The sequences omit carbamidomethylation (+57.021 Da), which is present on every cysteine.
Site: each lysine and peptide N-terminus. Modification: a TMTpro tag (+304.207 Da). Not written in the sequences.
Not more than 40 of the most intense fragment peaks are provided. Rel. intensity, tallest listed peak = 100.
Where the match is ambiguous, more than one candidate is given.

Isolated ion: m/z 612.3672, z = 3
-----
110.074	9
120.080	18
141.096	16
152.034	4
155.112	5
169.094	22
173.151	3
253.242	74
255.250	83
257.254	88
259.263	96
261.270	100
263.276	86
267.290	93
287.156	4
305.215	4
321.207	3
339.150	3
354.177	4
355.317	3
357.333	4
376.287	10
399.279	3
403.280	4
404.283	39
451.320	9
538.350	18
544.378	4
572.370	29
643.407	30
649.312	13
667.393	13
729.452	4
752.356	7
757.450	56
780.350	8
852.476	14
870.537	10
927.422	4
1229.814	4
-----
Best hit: VPAANILGQESK - 99%
Mods: only the fixed ones | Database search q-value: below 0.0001 | Protein match: Isovaleryl-CoA dehydrogenase, mitochondrial (Ivd, A0A9J7G720) | Position in protein: 289-300 | Precursor neutral mass: 1834.080 Da | Order taken from the database: P2-A3, G8-Q9
Peak assignments: b5+ = 757.45; b1+ = 404.28; b4+ = 643.41; b3+ = 572.37; y2+ = 538.35; y5+ = 852.48; y3+ = 667.39; a1+ = 376.29; b6+ = 870.54; y1+ = 451.32; int. PAAN = 354.18; a3+ = 544.38; a5+ = 729.45; intact tag = 305.22

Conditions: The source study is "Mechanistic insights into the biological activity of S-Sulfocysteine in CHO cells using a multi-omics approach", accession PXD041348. Material from Cricetulus griseus was analysed. Sample conditions: run type: fraction series; strain: CHO-K1 GS; material: cells; extract: tryptic peptides, high pH reversed-phase fraction; fraction: fraction 3. Protein digestion was performed with trypsin. Source instrument: timsTOF Pro.